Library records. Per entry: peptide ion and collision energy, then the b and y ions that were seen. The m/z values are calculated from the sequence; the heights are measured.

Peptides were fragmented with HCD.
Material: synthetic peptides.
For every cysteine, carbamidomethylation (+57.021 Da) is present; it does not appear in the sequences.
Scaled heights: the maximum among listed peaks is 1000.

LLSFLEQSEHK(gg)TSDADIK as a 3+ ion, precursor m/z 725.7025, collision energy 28
974.966 = 1000 [y16^2]
857.916 = 270 [y14^2]
931.450 = 210 [y15^2]
260.197 = 190 [y2]
801.374 = 190 [y13^2]
227.175 = 180 [b2]
1031.508 = 130 [y17^2]
147.113 = 80 [y1]
736.852 = 60 [y12^2]
1128.564 = 60 [y9]
314.207 = 50 [b3]
446.261 = 50 [y4]
749.368 = 50 [y7]
648.320 = 40 [y6]
672.823 = 40 [y11^2]
958.455 = 30 [b16^2]
991.505 = 30 [y8]
461.276 = 20 [b4]
564.786 = 20 [y9^2]
1257.607 = 20 [y10]
375.224 = 10 [y3]

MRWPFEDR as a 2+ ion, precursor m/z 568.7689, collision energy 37
175.119 = 1000 [y1]
663.310 = 910 [y5]
290.146 = 580 [y2]
849.389 = 580 [y6]
288.149 = 480 [b2]
962.419 = 320 [b7]
847.392 = 270 [b6]
474.228 = 140 [b3]
718.349 = 130 [b5]
566.257 = 100 [y4]
419.188 = 70 [y3]
332.158 = 60 [y5^2]
503.249 = 50 [y7^2]
425.198 = 40 [y6^2]
286.144 = 20 [b4^2]
571.281 = 20 [b4]

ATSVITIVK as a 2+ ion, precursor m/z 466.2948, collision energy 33
759.497 = 1000 [y7]
573.397 = 990 [y5]
460.313 = 570 [y4]
173.092 = 490 [b2]
672.465 = 370 [y6]
246.181 = 360 [y2]
147.113 = 340 [y1]
359.265 = 210 [y3]
860.545 = 80 [y8]
287.202 = 30 [y5^2]
260.124 = 20 [b3]
359.193 = 20 [b4]
336.736 = 10 [y6^2]

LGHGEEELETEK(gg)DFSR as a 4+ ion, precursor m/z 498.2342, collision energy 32
752.321 = 1000 [b7]
524.246 = 940 [y4]
409.219 = 550 [y3]
766.384 = 440 [y5]
623.278 = 400 [b6]
262.151 = 320 [y2]
498.741 = 300 [y7^2]
996.474 = 250 [y7]
895.427 = 230 [y6]
494.236 = 210 [b5]
865.405 = 180 [b8]
175.119 = 170 [y1]
383.696 = 170 [y5^2]
308.172 = 140 [b3]
312.143 = 110 [b6^2]
376.664 = 110 [b7^2]
619.804 = 90 [y9^2]
448.217 = 70 [y6^2]
365.193 = 60 [b4]
994.448 = 60 [b9]
171.113 = 50 [b2]
1125.517 = 50 [y8]

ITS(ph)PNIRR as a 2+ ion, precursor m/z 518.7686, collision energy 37
328.204 = 1000 [y5^2]
175.119 = 380 [y1]
655.400 = 250 [y5]
215.139 = 40 [b2]
444.304 = 40 [y3]
558.347 = 30 [y4]
279.677 = 20 [y4^2]
331.220 = 20 [y2]